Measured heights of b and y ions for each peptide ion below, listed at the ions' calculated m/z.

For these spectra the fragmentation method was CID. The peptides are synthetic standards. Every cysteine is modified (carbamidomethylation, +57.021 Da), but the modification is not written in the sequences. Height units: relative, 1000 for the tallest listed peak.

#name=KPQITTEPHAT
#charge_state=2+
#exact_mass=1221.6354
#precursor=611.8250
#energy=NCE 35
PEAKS
(191.103 5) "y2+"
(226.155 41) "b2+"
(284.676 2) "b5++"
(328.156 21) "y6++"
(328.162 21) "y3+"
(354.214 3) "b3+"
(378.680 3) "y7++"
(399.721 2) "b7++"
(425.214 409) "y4+"
(435.222 1) "y8++"
(448.248 6) "b8++"
(467.298 40) "b4+"
(499.251 12) "y9++"
(516.777 889) "b9++"
(547.777 115) "y10++"
(552.296 1000) "b10++"
(554.257 22) "y5+"
(568.345 34) "b5+"
(655.305 15) "y6+"
(669.393 18) "b6+"
(756.352 66) "y7+"
(798.436 808) "b7+"
(869.436 48) "y8+"
(895.488 56) "b8+"
(997.495 33) "y9+"
(1032.547 28) "b9+"
(1094.548 32) "y10+"
$$$$

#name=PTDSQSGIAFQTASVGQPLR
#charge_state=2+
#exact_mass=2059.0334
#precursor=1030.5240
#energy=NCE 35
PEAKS
(314.135 24) "b3+"
(385.256 246) "y3+"
(401.167 42) "b4+"
(513.314 62) "y4+"
(529.225 109) "b5+"
(570.336 589) "y5+"
(602.328 21) "y11++"
(616.257 77) "b6+"
(669.404 176) "y6+"
(673.279 58) "b7+"
(756.436 473) "y7+"
(766.415 1) "y15++"
(786.363 181) "b8+"
(827.473 223) "y8+"
(830.444 38) "y16++"
(857.400 184) "b9+"
(873.960 61) "y17++"
(928.521 402) "y9+"
(931.474 28) "y18++"
(981.998 15) "y19++"
(1004.468 143) "b10+"
(1056.580 357) "y10+"
(1132.527 127) "b11+"
(1203.648 554) "y11+"
(1233.575 66) "b12+"
(1274.685 1000) "y12+"
(1304.612 122) "b13+"
(1387.769 126) "y13+"
(1391.644 73) "b14+"
(1444.791 271) "y14+"
(1490.712 122) "b15+"
(1531.823 238) "y15+"
(1547.734 35) "b16+"
(1659.881 42) "y16+"
(1675.792 203) "b17+"
(1746.913 47) "y17+"
(1772.845 5) "b18+"
(1861.940 10) "y18+"
(1885.929 56) "b19+"
(1962.988 2) "y19+"
$$$$

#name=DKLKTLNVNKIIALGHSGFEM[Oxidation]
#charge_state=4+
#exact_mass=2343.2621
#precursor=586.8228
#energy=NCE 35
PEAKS
(166.053 76) "y1+"
(179.110 1) "b3++"
(196.123 13) "b5+++"
(243.158 19) "b4++"
(244.129 65) "b2+"
(295.096 99) "y2+"
(304.855 9) "b8+++"
(350.224 25) "b6++"
(357.213 95) "b3+"
(362.142 7) "y6++"
(385.568 77) "b10+++"
(390.653 18) "y7++"
(407.245 40) "b7++"
(423.263 124) "b11+++"
(440.232 52) "y12+++"
(442.164 89) "y3+"
(447.195 65) "y8++"
(456.779 74) "b8++"
(460.957 350) "b12+++"
(478.247 38) "y13+++"
(482.713 54) "y9++"
(484.636 351) "b13+++"
(485.308 174) "b4+"
(499.186 106) "y4+"
(511.269 143) "y14+++"
(539.255 197) "y10++"
(541.338 217) "b15+++"
(549.284 198) "y15+++"
(577.848 1000) "b10++"
(595.797 29) "y11++"
(620.661 52) "y17+++"
(635.042 792) "b18+++"
(663.359 117) "y18+++"
(690.932 431) "b12++"
(699.440 89) "b6+"
(701.054 494) "y19+++"
(716.866 89) "y13++"
(723.277 78) "y6+"
(726.451 194) "b13++"
(743.752 33) "y20+++"
(766.401 85) "y14++"
(780.298 342) "y7+"
(782.993 405) "b14++"
(811.504 120) "b15++"
(813.483 53) "b7+"
(823.422 90) "y15++"
(879.964 127) "y16++"
(880.033 127) "b16++"
(893.382 167) "y8+"
(912.551 270) "b8+"
(923.549 48) "b17++"
(930.488 42) "y17++"
(952.060 105) "b18++"
(964.419 162) "y9+"
(1025.594 161) "b19++"
(1026.594 116) "b9+"
(1051.077 2) "y19++"
(1077.503 51) "y10+"
(1154.689 15) "b10+"
(1190.587 5) "y11+"
(1267.773 7) "b11+"
(1380.857 1) "b12+"
$$$$

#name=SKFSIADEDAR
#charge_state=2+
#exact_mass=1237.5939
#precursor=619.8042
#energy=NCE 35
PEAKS
(175.119 10) "y1+"
(216.134 202) "b2+"
(246.156 307) "y2+"
(282.163 3) "b5++"
(303.130 11) "y5++"
(338.648 1) "y6++"
(361.183 59) "y3+"
(363.203 201) "b3+"
(375.195 16) "b7++"
(395.190 7) "y7++"
(438.707 8) "y8++"
(450.235 90) "b4+"
(490.226 208) "y4+"
(497.230 16) "b9++"
(512.241 26) "y9++"
(532.748 18) "b10++"
(563.319 309) "b5+"
(576.288 98) "y10++"
(605.253 283) "y5+"
(634.356 93) "b6+"
(676.290 847) "y6+"
(749.383 155) "b7+"
(789.374 245) "y7+"
(876.406 695) "y8+"
(878.425 36) "b8+"
(993.452 514) "b9+"
(1023.474 1000) "y9+"
(1064.490 47) "b10+"
$$$$

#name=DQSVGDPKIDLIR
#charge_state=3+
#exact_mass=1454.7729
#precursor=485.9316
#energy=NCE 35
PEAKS
(175.119 3) "y1+"
(201.147 1) "y3++"
(244.093 148) "b2+"
(258.661 2) "y4++"
(288.203 5) "y2+"
(315.203 5) "y5++"
(331.125 23) "b3+"
(379.250 3) "y6++"
(401.287 8) "y3+"
(414.198 5) "b8++"
(427.777 1000) "y7++"
(430.193 31) "b4+"
(513.801 181) "y9++"
(516.314 7) "y4+"
(528.254 2) "b10++"
(563.335 96) "y10++"
(602.242 165) "b6+"
(606.851 649) "y11++"
(629.398 21) "y5+"
(641.338 2) "b12++"
(670.880 3) "y12++"
(699.294 1) "b7+"
(757.493 1) "y6+"
(827.389 2) "b8+"
(854.546 8) "y7+"
(940.473 1) "b9+"
(1026.594 1) "y9+"
(1055.500 1) "b10+"
(1168.584 1) "b11+"
$$$$

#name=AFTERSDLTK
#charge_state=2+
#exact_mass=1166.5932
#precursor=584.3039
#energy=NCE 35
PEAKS
(219.113 38) "b2+"
(248.160 142) "y2+"
(282.155 2) "y5++"
(303.156 6) "b5++"
(320.160 29) "b3+"
(360.206 12) "y6++"
(361.245 437) "y3+"
(404.185 2) "b7++"
(424.727 13) "y7++"
(449.203 9) "b4+"
(460.727 9) "b8++"
(475.251 138) "y8++"
(476.271 26) "y4+"
(511.251 13) "b9++"
(548.785 113) "y9++"
(563.304 61) "y5+"
(605.304 45) "b5+"
(692.336 26) "b6+"
(719.405 146) "y6+"
(807.363 1000) "b7+"
(848.447 40) "y7+"
(920.447 394) "b8+"
(949.495 185) "y8+"
(1021.495 444) "b9+"
(1096.563 1) "y9+"
$$$$

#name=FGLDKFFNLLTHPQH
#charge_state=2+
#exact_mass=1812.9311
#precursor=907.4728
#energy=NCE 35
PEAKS
(284.135 57) "y2+"
(318.181 18) "b3+"
(381.188 453) "y3+"
(423.235 9) "y7++"
(433.208 160) "b4+"
(518.247 89) "y4+"
(541.787 7) "b9++"
(561.303 142) "b5+"
(619.295 310) "y5+"
(627.325 46) "y10++"
(648.853 18) "b11++"
(691.372 587) "y11++"
(708.372 375) "b6+"
(717.382 55) "b12++"
(732.379 498) "y6+"
(748.886 312) "y12++"
(765.909 101) "b13++"
(805.428 60) "y13++"
(829.938 705) "b14++"
(845.463 279) "y7+"
(855.440 262) "b7+"
(959.506 359) "y8+"
(969.483 178) "b8+"
(1082.567 329) "b9+"
(1106.574 879) "y9+"
(1195.651 363) "b10+"
(1253.643 737) "y10+"
(1296.699 222) "b11+"
(1381.738 125) "y11+"
(1433.758 1000) "b12+"
(1496.765 23) "y12+"
(1530.810 30) "b13+"
(1658.869 145) "b14+"
$$$$